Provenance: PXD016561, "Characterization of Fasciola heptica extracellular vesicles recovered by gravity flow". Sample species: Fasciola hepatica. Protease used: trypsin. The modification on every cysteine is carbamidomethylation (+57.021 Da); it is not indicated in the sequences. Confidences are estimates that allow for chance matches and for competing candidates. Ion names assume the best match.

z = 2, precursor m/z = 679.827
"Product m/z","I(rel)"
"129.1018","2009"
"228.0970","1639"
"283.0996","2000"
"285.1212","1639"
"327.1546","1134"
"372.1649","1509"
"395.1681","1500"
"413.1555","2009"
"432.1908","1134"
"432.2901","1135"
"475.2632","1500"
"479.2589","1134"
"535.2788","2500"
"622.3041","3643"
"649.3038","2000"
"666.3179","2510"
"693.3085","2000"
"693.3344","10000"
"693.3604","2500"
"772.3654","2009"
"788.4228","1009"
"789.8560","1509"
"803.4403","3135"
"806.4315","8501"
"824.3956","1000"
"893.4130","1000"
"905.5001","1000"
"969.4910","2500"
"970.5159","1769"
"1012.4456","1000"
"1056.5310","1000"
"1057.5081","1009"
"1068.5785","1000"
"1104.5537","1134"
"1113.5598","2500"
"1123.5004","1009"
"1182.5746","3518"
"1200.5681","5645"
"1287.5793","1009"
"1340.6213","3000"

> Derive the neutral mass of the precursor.
It comes to 1357.639 Da, via (m/z − 1.00728) × 2.

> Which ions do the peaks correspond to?
* 129.1018 = y_1-H2O
* 228.0970 = b_3-H2O
* 285.1212 = b_4-H2O
* 535.2788 = y_5
* 622.3041 = y_6
* 666.3179 = b_7
* 693.3344 = y_7
* 788.4228 = y_8-H2O
* 806.4315 = y_8
* 824.3956 = b_9
* 969.4910 = y_9
* 1056.5310 = y_10
* 1113.5598 = y_11
* 1182.5746 = y_12-H2O
* 1200.5681 = y_12

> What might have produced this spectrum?
ASSGSYIASGTTEK
Posterior probability: 99%

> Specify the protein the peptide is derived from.
Proteasome subunit beta (D915_010821, A0A4E0RMC9), residues 85 to 98.

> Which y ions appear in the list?
y5, y6, y7, y8, y9, y10, y11 and y12.

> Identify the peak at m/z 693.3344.
At m/z 693.3344: y_7, corresponding to the last 7 residues (ASGTTEK), charge 1+.

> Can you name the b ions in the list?
b7 and b9.